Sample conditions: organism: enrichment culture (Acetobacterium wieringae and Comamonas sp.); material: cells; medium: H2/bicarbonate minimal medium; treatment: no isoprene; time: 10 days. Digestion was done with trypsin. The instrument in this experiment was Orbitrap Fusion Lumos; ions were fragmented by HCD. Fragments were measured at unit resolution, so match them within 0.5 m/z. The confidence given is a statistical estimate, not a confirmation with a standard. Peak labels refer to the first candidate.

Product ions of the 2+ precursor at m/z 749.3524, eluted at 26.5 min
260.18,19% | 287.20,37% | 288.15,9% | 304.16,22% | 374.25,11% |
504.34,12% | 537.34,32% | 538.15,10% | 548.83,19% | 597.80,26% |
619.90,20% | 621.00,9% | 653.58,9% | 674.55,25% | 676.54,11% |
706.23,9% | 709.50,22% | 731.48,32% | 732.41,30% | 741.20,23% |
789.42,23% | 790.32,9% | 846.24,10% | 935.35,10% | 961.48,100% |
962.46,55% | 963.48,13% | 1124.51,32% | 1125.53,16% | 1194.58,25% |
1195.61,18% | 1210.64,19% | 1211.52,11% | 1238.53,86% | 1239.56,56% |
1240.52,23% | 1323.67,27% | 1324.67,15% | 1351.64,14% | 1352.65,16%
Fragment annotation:
- y2 +IK, 260.18
- y3 +N, 374.25
- y4 +Y, 537.34
- y6 +GD, 709.50
- y11, 1194.58
- y11^2+, 597.80
- b2 +FR, 304.16
- b7, 789.42
- b9 +GD, 961.48
- b10 +Y, 1124.51
- b11 +N, 1238.53
- b11^2+, 619.90
- b12 +I, 1351.64
- b2-NH3, 287.20
- a12, 1323.67
- y4 isotope, 538.15
- b7 isotope, 790.32
- b9 isotope, 962.46
- b10 isotope, 1125.53
- y11 isotope, 1195.61
- b11 isotope, 1239.56
Peptide candidates:
#1 FRPGTDDGDYNIK	0.99
PTMs: none
Chemical formula: C65H96N18O23
Theoretical neutral mass: 1496.6896 Da
Mass error: +0.5 ppm
Intensity explained: 68%
Bonds covered: 6 of 12
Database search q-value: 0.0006
Observed mass: 1496.690 Da
Order not fixed by the main ion series: F1-R2, P3-D7, G8-D9